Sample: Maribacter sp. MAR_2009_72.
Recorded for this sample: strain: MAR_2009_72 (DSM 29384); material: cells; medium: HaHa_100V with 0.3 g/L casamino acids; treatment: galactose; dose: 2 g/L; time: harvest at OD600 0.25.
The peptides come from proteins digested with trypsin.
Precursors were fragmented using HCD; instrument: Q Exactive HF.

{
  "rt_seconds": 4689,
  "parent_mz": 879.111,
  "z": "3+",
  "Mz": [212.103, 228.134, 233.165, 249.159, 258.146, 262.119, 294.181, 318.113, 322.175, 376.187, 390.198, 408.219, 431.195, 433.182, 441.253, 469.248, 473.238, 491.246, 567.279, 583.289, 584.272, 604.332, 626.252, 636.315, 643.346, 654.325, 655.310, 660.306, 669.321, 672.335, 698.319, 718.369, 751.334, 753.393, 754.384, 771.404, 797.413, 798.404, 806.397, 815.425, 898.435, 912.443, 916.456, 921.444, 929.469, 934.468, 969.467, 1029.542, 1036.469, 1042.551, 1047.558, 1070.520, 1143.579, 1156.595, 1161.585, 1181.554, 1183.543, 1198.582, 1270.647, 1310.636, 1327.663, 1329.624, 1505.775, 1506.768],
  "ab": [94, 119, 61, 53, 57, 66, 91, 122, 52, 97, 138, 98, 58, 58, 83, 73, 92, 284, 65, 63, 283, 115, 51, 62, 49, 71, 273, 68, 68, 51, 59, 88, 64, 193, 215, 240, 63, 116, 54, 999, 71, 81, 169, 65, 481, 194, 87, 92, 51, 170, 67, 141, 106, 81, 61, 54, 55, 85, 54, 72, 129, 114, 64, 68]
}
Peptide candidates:
1. QPLFDAVYINFGNNLNPNLTNEK	low
2. QPLFDAVYLNFGNNLNPNLTNEK	low
Observed mass: 2634.311 Da
Fragment annotation, taking the likeliest candidate:
390.198  y3+
491.246  y4+
604.332  y5+
718.369  y6+
815.425  y7+
408.219  y7++
929.469  y8+
1042.551  y9+
1156.595  y10+
1270.647  y11+
1327.663  y12+
672.335  b6+
771.404  b7+
934.468  b8+
1047.558  b9+
1161.585  b10+
258.146  y2-H2O+
473.238  y4-H2O+
797.413  y7-H2O+
798.404  y7-NH3+
912.443  y8-NH3+
1310.636  y12-NH3+
322.175  b3-NH3+
469.248  b4-NH3+
583.289  b5-H2O+
584.272  b5-NH3+
654.325  b6-H2O+
655.310  b6-NH3+
753.393  b7-H2O+
754.384  b7-NH3+
916.456  b8-H2O+
1029.542  b9-H2O+
1143.579  b10-H2O+
212.103  int NP
228.134  int IN
262.119  int NF
376.187  int LFD
433.182  int NFGN
643.346  int PLFDAV
669.321  int PNLTNE